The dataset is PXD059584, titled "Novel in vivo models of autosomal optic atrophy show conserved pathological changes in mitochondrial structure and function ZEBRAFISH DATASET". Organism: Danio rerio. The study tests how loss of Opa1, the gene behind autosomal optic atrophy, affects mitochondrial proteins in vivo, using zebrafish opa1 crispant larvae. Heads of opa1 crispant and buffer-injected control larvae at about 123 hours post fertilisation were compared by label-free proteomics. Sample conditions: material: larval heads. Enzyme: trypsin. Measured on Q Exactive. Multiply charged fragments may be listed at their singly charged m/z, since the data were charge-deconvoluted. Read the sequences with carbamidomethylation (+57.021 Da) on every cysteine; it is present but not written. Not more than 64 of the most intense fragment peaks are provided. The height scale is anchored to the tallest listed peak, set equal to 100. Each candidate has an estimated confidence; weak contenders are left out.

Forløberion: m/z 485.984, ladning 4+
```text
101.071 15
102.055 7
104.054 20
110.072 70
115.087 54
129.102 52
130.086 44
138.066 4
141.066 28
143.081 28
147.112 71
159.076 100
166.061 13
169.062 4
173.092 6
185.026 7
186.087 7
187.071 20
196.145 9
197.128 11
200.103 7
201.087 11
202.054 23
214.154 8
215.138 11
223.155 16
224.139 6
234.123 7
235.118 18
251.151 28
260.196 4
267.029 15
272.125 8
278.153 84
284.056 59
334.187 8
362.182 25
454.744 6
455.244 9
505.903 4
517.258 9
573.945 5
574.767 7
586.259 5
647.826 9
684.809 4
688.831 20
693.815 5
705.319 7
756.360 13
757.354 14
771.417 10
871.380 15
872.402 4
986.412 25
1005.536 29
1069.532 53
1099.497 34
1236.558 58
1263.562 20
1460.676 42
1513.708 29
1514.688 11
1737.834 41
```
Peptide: DAQLHLDDAVRGQEDMK (99%)
Modifications: none
Calculated monoisotopic mass: 1939.9058 Da
Explained intensity: 45%
Cleavages seen: 8 of 16
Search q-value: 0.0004
Neutral mass: 1939.907 Da
Residues whose order the peaks leave open: D1-A2, Q3-L4, A9-D15
Annotation: y1 = 147.11, y2 = 278.15, y9^2+ = 517.26, y10^2+ = 574.77, y11 = 1263.56, y12^2+ = 688.83, y13 = 1513.71, y13^2+ = 757.35, b2 = 187.07, y1-H2O = 129.10, y1-NH3 = 130.09, y15-NH3 = 1737.83, b2-H2O = 169.06, a2 = 159.08, imm(Q) = 101.07, imm(E) = 102.06, imm(M) = 104.05, imm(H) = 110.07